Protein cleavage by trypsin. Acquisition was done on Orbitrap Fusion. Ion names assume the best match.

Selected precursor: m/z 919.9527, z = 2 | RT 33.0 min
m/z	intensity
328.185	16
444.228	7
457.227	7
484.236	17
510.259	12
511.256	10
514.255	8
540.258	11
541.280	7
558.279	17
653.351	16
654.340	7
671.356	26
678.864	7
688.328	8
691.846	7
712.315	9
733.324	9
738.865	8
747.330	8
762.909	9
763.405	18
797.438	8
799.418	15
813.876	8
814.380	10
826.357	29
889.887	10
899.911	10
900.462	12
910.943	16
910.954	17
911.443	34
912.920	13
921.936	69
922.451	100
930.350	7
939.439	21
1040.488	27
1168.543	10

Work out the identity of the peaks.
y4: 510.259
y6 +SD: 712.315
y7 +N: 826.357
y8 +L: 939.439
y9 +T: 1040.488
y10 +Q: 1168.543
y12^2 +TL: 691.846
y14^2 +DE: 813.876
b3 +VLD: 328.185
b4 +E: 457.227
b5 +T: 558.279
b6 +L: 671.356
b7 +Q: 799.418
b8 +T: 900.462
b5-H2O: 540.258
b6-H2O: 653.351
p-H2O^2: 910.954
p-NH3^2: 911.443
y14^2 M+1: 814.380

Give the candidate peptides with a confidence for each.
VLDETLQTLNSDYEAK
Est. probability: 0.99
Lower-ranked matches: none found